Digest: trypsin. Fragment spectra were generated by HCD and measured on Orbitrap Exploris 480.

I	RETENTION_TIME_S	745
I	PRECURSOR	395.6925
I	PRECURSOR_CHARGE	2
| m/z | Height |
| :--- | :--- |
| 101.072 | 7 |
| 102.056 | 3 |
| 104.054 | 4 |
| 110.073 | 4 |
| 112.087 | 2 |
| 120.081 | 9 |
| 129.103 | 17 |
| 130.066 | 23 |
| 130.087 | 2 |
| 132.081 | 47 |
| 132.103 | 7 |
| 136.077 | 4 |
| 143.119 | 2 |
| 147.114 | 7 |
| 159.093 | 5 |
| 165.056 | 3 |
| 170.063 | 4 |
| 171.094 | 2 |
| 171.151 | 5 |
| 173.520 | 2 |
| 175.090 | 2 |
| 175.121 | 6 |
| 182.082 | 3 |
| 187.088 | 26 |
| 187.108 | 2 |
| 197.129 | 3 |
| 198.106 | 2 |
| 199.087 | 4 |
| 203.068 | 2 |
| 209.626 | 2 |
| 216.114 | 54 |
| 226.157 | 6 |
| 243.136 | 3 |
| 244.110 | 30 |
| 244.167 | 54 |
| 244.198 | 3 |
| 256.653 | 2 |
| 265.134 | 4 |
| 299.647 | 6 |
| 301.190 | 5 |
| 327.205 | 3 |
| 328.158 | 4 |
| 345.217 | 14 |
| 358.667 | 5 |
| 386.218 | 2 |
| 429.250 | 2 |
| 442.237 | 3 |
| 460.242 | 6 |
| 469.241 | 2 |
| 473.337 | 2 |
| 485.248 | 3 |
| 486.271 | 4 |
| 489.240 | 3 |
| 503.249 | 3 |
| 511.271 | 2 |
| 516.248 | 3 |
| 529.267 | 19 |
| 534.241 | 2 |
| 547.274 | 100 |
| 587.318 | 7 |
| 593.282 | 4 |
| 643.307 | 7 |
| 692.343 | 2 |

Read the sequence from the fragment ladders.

For precursor m/z 395.6925 and charge 2+: neutral mass 789.370 Da.

y ladder as read from the C-terminus, with water plus a proton (19.018) as the base:
y1 147.114: +128.096 = K
y2 244.167: +97.053 = P
y3 345.217: +101.050 = T
y4 460.242: +115.025 = D
y5 547.274: +87.032 = S
From: last y ion; to: whole peptide (MH+); difference: 243.10 = a gap that could be D + K, or D + Q, or E + N, or G + W

These steps get as far as <243.10>SDTPK, leaving the gaps open.

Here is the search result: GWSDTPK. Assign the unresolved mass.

243.10: GW, 243.101 by calculation
The peptide's calculated mass is 789.366 Da.

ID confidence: 99%
Fragment assignments: y1-H2O = 129.103; y1-NH3 = 130.087; y1 = 147.114; Imm-W = 159.093; internal SD = 203.068; a2 = 216.114; y2-H2O = 226.157; b2 = 244.110; y2 = 244.167; y5-H2O++ = 265.134; y3-H2O = 327.205; y3 = 345.217; y6-NH3++ = 358.667; y4-H2O = 442.237; y4 = 460.242; y5-H2O = 529.267; y5 = 547.274